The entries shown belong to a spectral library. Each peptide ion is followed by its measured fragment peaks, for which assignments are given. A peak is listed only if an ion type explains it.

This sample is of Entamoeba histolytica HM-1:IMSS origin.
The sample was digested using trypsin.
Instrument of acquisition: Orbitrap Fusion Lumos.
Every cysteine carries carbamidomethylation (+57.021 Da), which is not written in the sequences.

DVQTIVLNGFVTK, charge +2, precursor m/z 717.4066
1219.708 [8][y11] 1202.682 [8][y11-NH3] 1091.646 [39][y10] 990.597 [33][y9]
877.513 [100][y8] 778.445 [59][y7] 665.361 [39][y6] 656.361 [6][b6]
601.350 [18][y11-H2O^2] 557.292 [6][b5] 551.318 [21][y5] 539.282 [25][b5-H2O]
494.297 [7][y4] 444.209 [31][b4] 426.198 [65][b4-H2O] 418.208 [8][internal-NGFV]
347.229 [17][y3] 343.161 [34][b3] 319.140 [9][internal-NGF] 248.160 [25][y2]
230.113 [15][internal-QT] 215.139 [7][internal-TI] 215.103 [31][b2] 212.103 [38][internal-QT-H2O]
187.108 [84][a2]
Confidence: confident, 99%